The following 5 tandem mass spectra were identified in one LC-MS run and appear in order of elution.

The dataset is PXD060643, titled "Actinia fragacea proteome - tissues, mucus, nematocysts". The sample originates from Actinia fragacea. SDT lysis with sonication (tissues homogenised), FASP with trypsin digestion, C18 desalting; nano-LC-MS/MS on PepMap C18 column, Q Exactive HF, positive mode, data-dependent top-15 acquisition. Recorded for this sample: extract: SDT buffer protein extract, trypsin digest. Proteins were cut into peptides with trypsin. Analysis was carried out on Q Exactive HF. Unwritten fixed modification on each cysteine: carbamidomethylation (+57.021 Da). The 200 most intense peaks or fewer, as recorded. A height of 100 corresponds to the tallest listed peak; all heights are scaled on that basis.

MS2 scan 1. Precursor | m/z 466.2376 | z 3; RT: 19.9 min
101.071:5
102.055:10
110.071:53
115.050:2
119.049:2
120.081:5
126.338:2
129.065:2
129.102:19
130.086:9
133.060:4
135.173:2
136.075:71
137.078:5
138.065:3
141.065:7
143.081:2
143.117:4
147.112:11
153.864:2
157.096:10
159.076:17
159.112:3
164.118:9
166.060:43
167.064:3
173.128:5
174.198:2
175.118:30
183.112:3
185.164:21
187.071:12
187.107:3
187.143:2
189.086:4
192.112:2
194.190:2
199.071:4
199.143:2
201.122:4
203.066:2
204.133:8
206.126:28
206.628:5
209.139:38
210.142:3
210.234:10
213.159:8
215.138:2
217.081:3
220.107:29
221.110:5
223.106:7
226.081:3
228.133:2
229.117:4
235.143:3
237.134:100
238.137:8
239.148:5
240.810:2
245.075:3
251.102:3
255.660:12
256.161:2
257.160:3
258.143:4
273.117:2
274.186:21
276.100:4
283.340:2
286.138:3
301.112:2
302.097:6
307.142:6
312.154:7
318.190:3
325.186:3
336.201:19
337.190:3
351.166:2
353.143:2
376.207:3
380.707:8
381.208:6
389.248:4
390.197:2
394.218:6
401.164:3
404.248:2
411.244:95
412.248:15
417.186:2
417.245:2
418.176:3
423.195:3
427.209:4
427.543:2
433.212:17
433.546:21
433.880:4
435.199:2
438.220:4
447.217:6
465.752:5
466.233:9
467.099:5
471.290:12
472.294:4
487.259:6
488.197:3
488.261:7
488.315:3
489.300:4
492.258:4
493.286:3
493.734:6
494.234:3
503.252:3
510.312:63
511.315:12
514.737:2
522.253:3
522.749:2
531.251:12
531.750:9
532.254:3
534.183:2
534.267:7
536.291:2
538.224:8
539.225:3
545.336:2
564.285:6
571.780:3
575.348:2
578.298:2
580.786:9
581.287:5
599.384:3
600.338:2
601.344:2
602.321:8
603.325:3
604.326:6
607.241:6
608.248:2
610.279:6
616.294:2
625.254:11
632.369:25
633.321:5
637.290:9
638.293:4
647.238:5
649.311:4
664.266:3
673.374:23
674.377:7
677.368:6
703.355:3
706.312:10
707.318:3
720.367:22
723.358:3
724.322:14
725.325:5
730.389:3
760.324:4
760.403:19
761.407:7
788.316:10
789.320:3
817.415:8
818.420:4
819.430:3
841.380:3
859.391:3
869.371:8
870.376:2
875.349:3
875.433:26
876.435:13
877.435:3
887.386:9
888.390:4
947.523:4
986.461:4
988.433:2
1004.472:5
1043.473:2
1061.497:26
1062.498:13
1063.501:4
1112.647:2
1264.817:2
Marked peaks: 175.118 [y1]; 274.186 [y2]; 411.244 [y3]; 206.126 [y3²⁺]; 510.312 [y4]; 255.660 [y4²⁺]; 673.374 [y5]; 337.190 [y5²⁺]; 760.403 [y6]; 380.707 [y6²⁺]; 875.433 [y7]; 438.220 [y7²⁺]; 1004.472 [y8]; 1061.497 [y9]; 531.251 [y9²⁺]; 580.786 [y10²⁺]; 649.311 [y11²⁺]; 433.212 [y11³⁺]; 237.134 [b2]; 336.201 [b3]; 637.290 [b6]; 724.322 [b7]; 887.386 [b8]; 986.461 [b9]; 493.734 [b9²⁺]; 257.160 [y2-NH3]; 394.218 [y3-NH3]; 493.286 [y4-NH3]; 571.780 [y10-H2O²⁺]; 318.190 [b3-H2O]; 706.312 [b7-H2O]; 869.371 [b8-H2O]; 209.139 [a2]; 859.391 [a8]; 466.233 [prec³⁺]; 129.102 [VG-CO internal]; 157.096 [VG internal]; 159.076 [GE-CO internal]; 187.071 [GE internal]; 203.066 [DS internal]; 217.081 [ED-CO internal]; 223.106 [SY-CO internal]; 245.075 [ED internal]; 251.102 [SY internal]; 286.138 [VGE internal]; 302.097 [GED internal]; 401.164 [VGED internal]; 423.195 [HVGE internal]; 102.055 [imm(E)]; 110.071 [imm(H)]; 136.075 [imm(Y)]; 137.078 [imm(Y) 13C]; 206.628 [y3²⁺ 13C]; 210.142 [a2 13C]; 238.137 [b2 13C]; 256.161 [y4²⁺ 13C]; 381.208 [y6²⁺ 13C]; 412.248 [y3 13C]; 433.546 [y11³⁺ 13C]; 433.880 [y11³⁺ 13C2]; 494.234 [b9²⁺ 13C]; 511.315 [y4 13C]; 531.750 [y9²⁺ 13C]; 532.254 [y9²⁺ 13C2]; 581.287 [y10²⁺ 13C]; 638.293 [b6 13C]; 674.377 [y5 13C]; 707.318 [b7-H2O 13C]; 725.325 [b7 13C]; 761.407 [y6 13C]; 870.376 [b8-H2O 13C]; 876.435 [y7 13C]; 877.435 [y7 13C2]; 888.390 [b8 13C]; 1062.498 [y9 13C]; 1063.501 [y9 13C2]
Candidate sequences:
1. VHVGEDSYVHVR, probability 0.99
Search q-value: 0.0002 | Stretches of unproven order: none

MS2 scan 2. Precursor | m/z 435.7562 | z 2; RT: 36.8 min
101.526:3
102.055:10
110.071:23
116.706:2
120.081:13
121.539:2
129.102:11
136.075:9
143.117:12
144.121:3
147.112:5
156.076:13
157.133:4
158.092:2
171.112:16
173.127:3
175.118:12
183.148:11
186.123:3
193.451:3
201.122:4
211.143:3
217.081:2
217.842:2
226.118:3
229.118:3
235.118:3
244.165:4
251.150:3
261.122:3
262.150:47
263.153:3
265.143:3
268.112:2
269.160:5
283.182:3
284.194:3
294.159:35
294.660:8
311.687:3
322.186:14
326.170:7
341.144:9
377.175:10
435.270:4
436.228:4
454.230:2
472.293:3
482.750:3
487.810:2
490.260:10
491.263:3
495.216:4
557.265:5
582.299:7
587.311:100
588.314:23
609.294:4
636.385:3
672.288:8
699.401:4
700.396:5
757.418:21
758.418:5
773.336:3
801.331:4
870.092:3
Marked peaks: 175.118 [y1]; 262.150 [y2]; 377.175 [y3]; 490.260 [y4]; 587.311 [y5]; 294.159 [y5²⁺]; 700.396 [y6]; 757.418 [y7]; 171.112 [b2]; 284.194 [b3]; 158.092 [y1-NH3]; 143.117 [a2]; 183.148 [IP-CO internal]; 201.122 [LD-CO internal]; 211.143 [IP internal]; 229.118 [LD internal]; 326.170 [PLD internal]; 144.121 [a2 13C]; 263.153 [y2 13C]; 294.660 [y5²⁺ 13C]; 491.263 [y4 13C]; 588.314 [y5 13C]; 758.418 [y7 13C]
Candidate sequences:
1. IGIPLDSR, probability 0.99
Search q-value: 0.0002 | Stretches of unproven order: none

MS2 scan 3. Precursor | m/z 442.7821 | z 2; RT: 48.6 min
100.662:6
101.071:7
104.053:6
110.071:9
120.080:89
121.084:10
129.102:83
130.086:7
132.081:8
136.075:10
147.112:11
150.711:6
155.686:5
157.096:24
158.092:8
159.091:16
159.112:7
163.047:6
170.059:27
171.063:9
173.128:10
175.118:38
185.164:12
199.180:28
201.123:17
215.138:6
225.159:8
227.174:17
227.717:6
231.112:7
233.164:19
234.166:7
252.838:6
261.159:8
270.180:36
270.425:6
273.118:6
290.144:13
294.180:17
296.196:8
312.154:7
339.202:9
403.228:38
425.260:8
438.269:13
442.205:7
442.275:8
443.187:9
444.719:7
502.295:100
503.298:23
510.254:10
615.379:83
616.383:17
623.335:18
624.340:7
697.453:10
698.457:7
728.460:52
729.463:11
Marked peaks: 175.118 [y1]; 290.144 [y2]; 403.228 [y3]; 502.295 [y4]; 615.379 [y5]; 728.460 [y6]; 157.096 [b2]; 270.180 [b3]; 158.092 [y1-NH3]; 273.118 [y2-NH3]; 129.102 [a2]; 199.180 [LL-CO internal]; 227.174 [LL internal]; 503.298 [y4 13C]; 616.383 [y5 13C]; 729.463 [y6 13C]
Candidate sequences:
1. GVLLVLDR, probability 0.99
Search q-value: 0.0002 | Stretches of unproven order: G1-V2

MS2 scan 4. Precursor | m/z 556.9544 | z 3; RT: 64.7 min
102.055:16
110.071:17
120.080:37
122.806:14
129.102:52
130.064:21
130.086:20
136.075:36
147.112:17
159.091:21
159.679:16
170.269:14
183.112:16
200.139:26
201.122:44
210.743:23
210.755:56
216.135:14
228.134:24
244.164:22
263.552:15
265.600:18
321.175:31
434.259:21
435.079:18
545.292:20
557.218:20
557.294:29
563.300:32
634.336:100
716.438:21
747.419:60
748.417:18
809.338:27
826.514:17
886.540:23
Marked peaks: 147.112 [y1]; 321.175 [y3]; 434.259 [y4]; 563.300 [y5]; 634.336 [y6]; 747.419 [y7]; 809.338 [b6]; 129.102 [y1-H2O]; 130.086 [y1-NH3]; 216.135 [y2-H2O]; 545.292 [y5-H2O]; 183.112 [SL-H2O internal]; 201.122 [SL internal]; 102.055 [imm(E)]; 136.075 [imm(Y)]; 159.091 [imm(W)]; 748.417 [y7 13C]
Candidate sequences:
1. YKEWDSLLAELSSK, probability 0.99
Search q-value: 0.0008 | Stretches of unproven order: Y1-S6

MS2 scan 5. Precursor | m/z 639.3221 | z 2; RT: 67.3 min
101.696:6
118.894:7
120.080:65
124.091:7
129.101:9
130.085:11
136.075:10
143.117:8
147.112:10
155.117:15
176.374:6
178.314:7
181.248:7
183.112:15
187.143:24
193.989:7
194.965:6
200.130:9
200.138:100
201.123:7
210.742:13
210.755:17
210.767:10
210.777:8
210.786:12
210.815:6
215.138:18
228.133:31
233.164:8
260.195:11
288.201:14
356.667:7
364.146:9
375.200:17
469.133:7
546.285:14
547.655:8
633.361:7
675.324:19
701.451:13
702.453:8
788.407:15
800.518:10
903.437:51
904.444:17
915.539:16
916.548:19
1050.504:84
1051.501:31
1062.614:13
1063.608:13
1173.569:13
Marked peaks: 288.201 [y2]; 546.285 [y4]; 675.324 [y5]; 788.407 [y6]; 903.437 [y7]; 1050.504 [y8]; 228.133 [b2]; 375.200 [b3]; 200.138 [a2]; 120.080 [imm(F)]; 904.444 [y7 13C]; 1051.501 [y8 13C]
Candidate sequences:
1. NLFDLEEELR, probability 0.99
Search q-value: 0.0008 | Stretches of unproven order: N1-L2, L9-R10